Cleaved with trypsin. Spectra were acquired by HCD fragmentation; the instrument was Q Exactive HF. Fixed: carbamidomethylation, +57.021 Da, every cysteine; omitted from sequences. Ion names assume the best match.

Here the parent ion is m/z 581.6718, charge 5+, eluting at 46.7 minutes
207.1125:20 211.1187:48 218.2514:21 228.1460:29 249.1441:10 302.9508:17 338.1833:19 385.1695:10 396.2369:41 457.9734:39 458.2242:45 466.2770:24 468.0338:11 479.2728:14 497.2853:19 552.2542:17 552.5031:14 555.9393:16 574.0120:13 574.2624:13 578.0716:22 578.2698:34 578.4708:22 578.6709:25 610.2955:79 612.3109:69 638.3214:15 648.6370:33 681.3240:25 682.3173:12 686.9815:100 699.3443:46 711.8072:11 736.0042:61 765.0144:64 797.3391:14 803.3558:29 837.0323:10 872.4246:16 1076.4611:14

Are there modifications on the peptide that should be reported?
No modification to report.

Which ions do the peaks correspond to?
* 338.1833 = y2
* 466.2770 = y3
* 638.3214 = y5
* 872.4246 = y7
* 555.9393 = y14^3
* 610.2955 = y15^3
* 648.6370 = y16^3
* 686.9815 = y17^3
* 736.0042 = y18^3
* 765.0144 = y19^3
* 803.3558 = y20^3
* 837.0323 = y21^3
* 228.1460 = b2
* 396.2369 = b4
* 497.2853 = b5
* 249.1441 = b5^2
* 612.3109 = b6
* 699.3443 = b7
* 1076.4611 = b10
* 211.1187 = b2-NH3
* 479.2728 = b5-H2O
* 681.3240 = b7-H2O
* 682.3173 = b7-NH3
* 578.0716 = precursor-H2O^5
* 578.2698 = precursor-NH3^5
* 385.1695 = internal-PATD
* 578.4708 = precursor-NH3^5 isotope
* 578.6709 = precursor-NH3^5 2nd isotope

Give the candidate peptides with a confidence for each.
ARPATDSFDDYPPRRGDDSFGDKYR
Confidence: near certain

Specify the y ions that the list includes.
y2, y3, y5, y7, y14, y15, y16, y17, y18, y19, y20 and y21.